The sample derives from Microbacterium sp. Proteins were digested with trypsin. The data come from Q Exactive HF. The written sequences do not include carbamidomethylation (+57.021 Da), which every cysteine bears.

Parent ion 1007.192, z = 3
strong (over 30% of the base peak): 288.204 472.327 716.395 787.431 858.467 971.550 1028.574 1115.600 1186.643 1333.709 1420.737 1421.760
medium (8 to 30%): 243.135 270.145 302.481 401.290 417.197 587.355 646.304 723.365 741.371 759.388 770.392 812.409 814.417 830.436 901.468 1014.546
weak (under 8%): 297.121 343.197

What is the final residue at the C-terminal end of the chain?
Arginine, R.

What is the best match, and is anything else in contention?
SSLETQLAALEGGASALSFASGLAAEDALLR
Estimated confidence: 0.99
Other candidates: nothing close

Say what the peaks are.
288.204 -> y(2); 401.290 -> y(3); 472.327 -> y(4); 587.355 -> y(5); 716.395 -> y(6); 787.431 -> y(7); 858.467 -> y(8); 971.550 -> y(9); 1028.574 -> y(10); 1115.600 -> y(11); 1186.643 -> y(12); 1333.709 -> y(13); 1420.737 -> y(14); 417.197 -> b(4); 646.304 -> b(6); 759.388 -> b(7); 830.436 -> b(8); 901.468 -> b(9); 1014.546 -> b(10); 770.392 -> y(7)-17; 270.145 -> b(3)-18; 741.371 -> b(7)-18; 812.409 -> b(8)-18; 243.135 -> internal-LE; 343.197 -> internal-TQL